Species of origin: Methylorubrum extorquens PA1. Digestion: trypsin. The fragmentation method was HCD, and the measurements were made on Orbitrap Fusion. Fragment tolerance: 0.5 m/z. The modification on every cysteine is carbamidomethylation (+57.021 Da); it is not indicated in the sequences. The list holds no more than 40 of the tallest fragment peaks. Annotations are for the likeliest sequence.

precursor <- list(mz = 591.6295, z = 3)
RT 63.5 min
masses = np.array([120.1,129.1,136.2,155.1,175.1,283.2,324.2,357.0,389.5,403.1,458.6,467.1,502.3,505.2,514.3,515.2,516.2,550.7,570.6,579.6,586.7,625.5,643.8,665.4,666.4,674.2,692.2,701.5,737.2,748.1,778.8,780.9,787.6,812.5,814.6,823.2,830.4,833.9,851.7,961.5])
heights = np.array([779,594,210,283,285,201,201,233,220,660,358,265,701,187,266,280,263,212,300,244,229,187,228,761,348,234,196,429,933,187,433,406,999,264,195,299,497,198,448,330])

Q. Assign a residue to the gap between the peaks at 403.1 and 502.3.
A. Gap of 99.2 observed, consistent with residue mass 99.1 for valine (V).

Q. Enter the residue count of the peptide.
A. Residues: 16.

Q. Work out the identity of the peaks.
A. 175.1 [y1], 403.1 [y3], 502.3 [y4], 665.4 [y5], 812.5 [y6], 643.8 [y10^2], 701.5 [y11^2], 737.2 [y12^2], 787.6 [y13^2], 823.2 [y14^2], 851.7 [y15^2], 129.1 [b2], 961.5 [b10], 283.2 [b4-H2O], 120.1 [immonium F], 136.2 [immonium Y], 666.4 [y5+i]

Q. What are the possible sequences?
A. AGATADRNGFFYVLDR [0.99]

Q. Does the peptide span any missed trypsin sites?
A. 1 left uncut: after R7.

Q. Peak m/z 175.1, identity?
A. mz=175.1; ion=y1; description=the last residue (R), charge 1+

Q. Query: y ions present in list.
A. y1, y3, y4, y5, y6, y10, y11, y12, y13, y14 and y15.

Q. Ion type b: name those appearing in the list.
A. b2 and b10.